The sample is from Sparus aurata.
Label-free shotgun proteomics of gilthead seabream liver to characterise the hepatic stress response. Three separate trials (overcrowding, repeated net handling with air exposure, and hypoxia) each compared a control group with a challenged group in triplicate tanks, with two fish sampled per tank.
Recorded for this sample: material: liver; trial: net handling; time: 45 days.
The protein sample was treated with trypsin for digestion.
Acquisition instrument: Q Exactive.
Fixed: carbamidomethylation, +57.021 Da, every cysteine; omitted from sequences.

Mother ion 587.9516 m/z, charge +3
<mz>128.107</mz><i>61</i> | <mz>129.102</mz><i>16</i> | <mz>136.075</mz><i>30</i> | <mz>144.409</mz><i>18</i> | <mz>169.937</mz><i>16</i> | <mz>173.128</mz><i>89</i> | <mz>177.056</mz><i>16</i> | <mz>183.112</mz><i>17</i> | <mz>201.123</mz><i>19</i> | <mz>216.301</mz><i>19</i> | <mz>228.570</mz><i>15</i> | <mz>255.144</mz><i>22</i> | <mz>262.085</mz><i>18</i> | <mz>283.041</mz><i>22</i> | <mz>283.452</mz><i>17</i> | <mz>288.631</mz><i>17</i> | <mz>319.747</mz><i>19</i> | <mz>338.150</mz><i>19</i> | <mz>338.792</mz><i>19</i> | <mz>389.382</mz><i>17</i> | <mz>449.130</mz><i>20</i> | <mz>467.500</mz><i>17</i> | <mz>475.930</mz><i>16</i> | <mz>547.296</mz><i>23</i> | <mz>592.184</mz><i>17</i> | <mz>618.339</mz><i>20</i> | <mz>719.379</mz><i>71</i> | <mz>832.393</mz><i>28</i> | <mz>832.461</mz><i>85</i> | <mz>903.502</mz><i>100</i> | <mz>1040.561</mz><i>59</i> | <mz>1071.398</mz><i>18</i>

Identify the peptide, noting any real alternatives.
1. VTTCMEHALTAQFPR 99%

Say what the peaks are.
173.13 (a2), 183.11 (b2-H2O), 201.12 (b2), 255.14 (y2-NH3), 262.09 (internal-TC), 547.30 (y4), 618.34 (y5), 719.38 (y6), 832.46 (y7), 903.50 (y8), 1040.56 (y9)

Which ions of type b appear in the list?
b2.

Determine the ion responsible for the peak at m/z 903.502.
m/z 903.502 corresponds to y8, i.e. the last 8 residues (ALTAQFPR), charge 1+.

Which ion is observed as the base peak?
The peak at m/z 903.502 comes from y8, that is, the last 8 residues (ALTAQFPR), charge 1+.